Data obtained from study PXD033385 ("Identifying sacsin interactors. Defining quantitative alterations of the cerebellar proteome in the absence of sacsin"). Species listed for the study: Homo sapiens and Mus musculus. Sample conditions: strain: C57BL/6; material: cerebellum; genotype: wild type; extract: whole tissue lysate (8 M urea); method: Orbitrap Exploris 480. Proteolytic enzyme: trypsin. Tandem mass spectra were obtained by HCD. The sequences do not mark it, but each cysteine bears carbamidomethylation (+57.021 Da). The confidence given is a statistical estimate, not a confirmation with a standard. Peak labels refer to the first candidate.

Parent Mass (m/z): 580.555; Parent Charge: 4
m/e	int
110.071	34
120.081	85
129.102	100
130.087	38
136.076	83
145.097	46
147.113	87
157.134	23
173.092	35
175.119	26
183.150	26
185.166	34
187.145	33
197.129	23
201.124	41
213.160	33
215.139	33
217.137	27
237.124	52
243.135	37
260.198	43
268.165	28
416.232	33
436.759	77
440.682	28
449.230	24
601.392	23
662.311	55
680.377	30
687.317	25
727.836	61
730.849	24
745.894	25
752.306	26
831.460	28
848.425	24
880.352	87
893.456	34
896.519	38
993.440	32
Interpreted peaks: 147.113 = y1; 260.198 = y2; 601.392 = y5; 752.306 = b8; 880.352 = b9; 440.682 = b9^2; 993.440 = b10; 129.102 = y1-H2O; 130.087 = y1-NH3; 110.071 = H immonium
Best match: NGGHEADAQILELNQQLLDLK (strong)
Elemental formula: C99H163N29O35
Theoretical neutral mass: 2318.1866 Da
Intensity explained: 30%
Bonds covered: 6 of 20
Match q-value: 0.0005
Measured neutral mass: 2318.191 Da
Stretches of unproven order: N1-A8, L11-Q16, L17-D19